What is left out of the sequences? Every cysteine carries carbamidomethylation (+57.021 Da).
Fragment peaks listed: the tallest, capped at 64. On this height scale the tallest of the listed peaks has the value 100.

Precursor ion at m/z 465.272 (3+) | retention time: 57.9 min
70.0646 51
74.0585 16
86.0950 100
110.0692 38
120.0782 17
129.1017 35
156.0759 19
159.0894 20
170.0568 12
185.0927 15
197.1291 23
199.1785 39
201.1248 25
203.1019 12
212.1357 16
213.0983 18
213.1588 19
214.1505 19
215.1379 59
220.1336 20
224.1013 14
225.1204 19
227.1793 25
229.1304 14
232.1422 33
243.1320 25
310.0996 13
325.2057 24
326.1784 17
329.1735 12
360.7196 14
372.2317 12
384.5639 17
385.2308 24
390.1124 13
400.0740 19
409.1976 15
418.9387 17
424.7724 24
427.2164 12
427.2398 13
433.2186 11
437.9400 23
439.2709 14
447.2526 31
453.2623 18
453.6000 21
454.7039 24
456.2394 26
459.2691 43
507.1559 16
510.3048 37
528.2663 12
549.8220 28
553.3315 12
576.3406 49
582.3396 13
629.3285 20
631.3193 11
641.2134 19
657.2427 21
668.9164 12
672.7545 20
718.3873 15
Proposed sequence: EITTTKPLALLGH (prob. 99%)
Intensity explained: 44%
Bond coverage: 8 of 12
Neutral mass: 1392.794 Da
Residues the ladder does not order: E1-I2, P7-L8
Peak annotations: {"immonium P": 70.0646, "immonium T": 74.0585, "immonium L/I": 86.0950, "immonium H": 110.0692, "y1": 156.0759, "int(TT-H2O)": 185.0927, "int(TT)": 203.1019, "y2": 213.0983, "a2": 215.1379, "y4++": 220.1336, "b2-H2O": 225.1204, "b2": 243.1320, "y3": 326.1784, "b6-NH3++": 329.1735, "y7++": 360.7196, "y11+++": 384.5639, "y8++": 424.7724, "b4-H2O": 427.2164, "y4": 439.2709, "precursor-H2O+++": 459.2691, "y5": 510.3048, "b5-H2O": 528.2663, "y11++": 576.3406}

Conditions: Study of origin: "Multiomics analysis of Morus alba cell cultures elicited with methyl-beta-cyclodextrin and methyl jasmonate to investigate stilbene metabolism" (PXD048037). Source species: Morus alba. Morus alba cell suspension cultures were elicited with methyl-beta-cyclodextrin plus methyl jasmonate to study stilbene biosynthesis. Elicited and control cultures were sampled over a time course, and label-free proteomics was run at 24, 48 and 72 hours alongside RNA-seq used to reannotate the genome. Protein digestion was performed with trypsin. Recorded with CID fragmentation (instrument: 6550 iFunnel Q-TOF LC/MS).